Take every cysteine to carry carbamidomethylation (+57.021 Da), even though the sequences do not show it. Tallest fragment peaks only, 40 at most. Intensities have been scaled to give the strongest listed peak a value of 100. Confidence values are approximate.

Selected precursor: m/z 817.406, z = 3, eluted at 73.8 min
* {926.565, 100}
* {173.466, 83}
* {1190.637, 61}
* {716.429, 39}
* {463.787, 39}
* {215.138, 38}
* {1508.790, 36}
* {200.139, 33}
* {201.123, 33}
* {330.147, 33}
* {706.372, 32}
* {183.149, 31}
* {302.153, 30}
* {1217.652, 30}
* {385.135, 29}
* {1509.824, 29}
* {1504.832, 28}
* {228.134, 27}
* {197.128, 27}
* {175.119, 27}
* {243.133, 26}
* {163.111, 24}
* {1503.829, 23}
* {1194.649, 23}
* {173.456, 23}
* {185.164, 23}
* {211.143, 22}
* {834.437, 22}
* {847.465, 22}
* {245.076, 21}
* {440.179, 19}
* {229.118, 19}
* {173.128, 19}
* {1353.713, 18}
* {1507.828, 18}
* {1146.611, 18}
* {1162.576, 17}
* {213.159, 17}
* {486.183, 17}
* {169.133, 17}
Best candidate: ELLDEYEFPGDDTPIIQGSALK
Confidence: possible
Matched peaks:
* {926.565, 100} <y9>
* {173.466, 83} <unassigned>
* {1190.637, 61} <unassigned>
* {716.429, 39} <y7>
* {463.787, 39} <y9 2+>
* {215.138, 38} <a2>
* {1508.790, 36} <unassigned>
* {200.139, 33} <unassigned>
* {201.123, 33} <y4-NH3 2+>
* {330.147, 33} <unassigned>
* {706.372, 32} <y14 2+>
* {183.149, 31} <unassigned>
* {302.153, 30} <unassigned>
* {1217.652, 30} <unassigned>
* {385.135, 29} <int PGDD>
* {1509.824, 29} <unassigned>
* {1504.832, 28} <unassigned>
* {228.134, 27} <unassigned>
* {197.128, 27} <unassigned>
* {175.119, 27} <unassigned>
* {243.133, 26} <b2>
* {163.111, 24} <unassigned>
* {1503.829, 23} <unassigned>
* {1194.649, 23} <unassigned>
* {173.456, 23} <unassigned>
* {185.164, 23} <unassigned>
* {211.143, 22} <unassigned>
* {834.437, 22} <unassigned>
* {847.465, 22} <unassigned>
* {245.076, 21} <unassigned>
* {440.179, 19} <int YEF>
* {229.118, 19} <unassigned>
* {173.128, 19} <unassigned>
* {1353.713, 18} <unassigned>
* {1507.828, 18} <unassigned>
* {1146.611, 18} <unassigned>
* {1162.576, 17} <unassigned>
* {213.159, 17} <unassigned>
* {486.183, 17} <int PGDDT>
* {169.133, 17} <unassigned>

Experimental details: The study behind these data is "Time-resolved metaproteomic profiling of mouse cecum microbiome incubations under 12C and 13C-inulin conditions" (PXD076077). Proteins were digested with trypsin. Peptides were fragmented with HCD and the spectra were recorded on Orbitrap Fusion.